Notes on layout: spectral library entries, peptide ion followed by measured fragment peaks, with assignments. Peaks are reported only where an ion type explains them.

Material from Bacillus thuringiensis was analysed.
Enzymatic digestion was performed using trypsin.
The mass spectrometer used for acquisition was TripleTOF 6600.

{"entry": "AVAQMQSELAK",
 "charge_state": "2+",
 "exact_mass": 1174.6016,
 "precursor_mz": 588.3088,
 "peaks": {"101.07": [4, "imm(Q)"], "104.05": [2, "imm(M)"], "129.10": [6, "y1-H2O"], "130.09": [4, "y1-NH3"], "143.12": [54, "a2"], "147.11": [8, "y1"], "171.11": [50, "b2"], "200.10": [22, "int AQ"], "218.15": [8, "y2"], "242.15": [11, "b3"], "260.11": [2, "int QM"], "299.17": [2, "int VAQ"], "331.14": [3, "int AQM"], "331.23": [7, "y3"], "342.21": [2, "a4"], "370.21": [8, "b4"], "430.21": [2, "int VAQM"], "458.73": [10, "y8-H2O++"], "459.22": [6, "y8-NH3++"], "460.27": [4, "y4"], "476.18": [2, "int MQSE"], "484.22": [2, "b5-NH3"], "501.25": [3, "b5"], "547.31": [19, "y5"], "657.35": [3, "y6-H2O"], "658.34": [7, "y6-NH3"], "675.36": [30, "y6"], "806.41": [75, "y7"], "916.46": [3, "y8-H2O"], "917.44": [14, "y8-NH3"], "934.46": [39, "y8"], "987.49": [2, "y9-H2O"], "988.47": [7, "y9-NH3"], "1005.50": [100, "y9"], "1104.58": [2, "y10"]}}
Estimated confidence: 0.99

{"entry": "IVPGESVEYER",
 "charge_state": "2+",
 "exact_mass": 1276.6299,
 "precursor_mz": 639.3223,
 "peaks": {"155.08": [6, "int PG"], "175.12": [3, "y1"], "185.16": [11, "a2"], "213.16": [8, "b2"], "284.13": [4, "int PGE"], "371.16": [3, "int PGES"], "467.22": [3, "y3"], "524.24": [2, "y9-H2O++"], "596.27": [5, "y4"], "695.33": [3, "y5"], "782.37": [11, "y6"], "911.41": [11, "y7"], "968.43": [17, "y8"], "1065.49": [100, "y9"], "1164.56": [3, "y10"]}}
Estimated confidence: 0.99

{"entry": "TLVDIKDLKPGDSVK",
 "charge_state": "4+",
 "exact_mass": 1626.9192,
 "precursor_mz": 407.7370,
 "peaks": {"129.10": [55, "y1-H2O"], "147.11": [11, "y1"], "185.16": [15, "int LV-CO"], "187.14": [75, "a2"], "197.13": [2, "b2-H2O"], "201.12": [7, "int DI-CO"], "213.16": [4, "int LV"], "215.14": [15, "b2"], "229.12": [2, "int DI"], "242.19": [6, "int IK"], "244.13": [4, "y5-H2O++"], "246.18": [2, "y2"], "270.11": [8, "int PGD"], "328.19": [5, "int LVD"], "333.21": [8, "y3"], "357.14": [5, "int PGDS"], "357.21": [11, "int DIK"], "429.23": [4, "b4"], "448.24": [2, "y4"], "456.21": [4, "int PGDSV"], "471.94": [6, "y13+++"], "485.31": [8, "int KDLK"], "505.26": [13, "y5"], "535.30": [3, "y10-NH3++"], "584.30": [5, "y6-H2O"], "602.31": [100, "y6"], "730.41": [9, "y7"], "843.50": [4, "y8"], "940.51": [5, "y9-H2O"], "958.52": [20, "y9"], "1086.62": [18, "y10"], "1199.70": [17, "y11"], "1314.72": [20, "y12"], "1413.80": [5, "y13"], "1526.88": [2, "y14"]}}
Estimated confidence: 0.99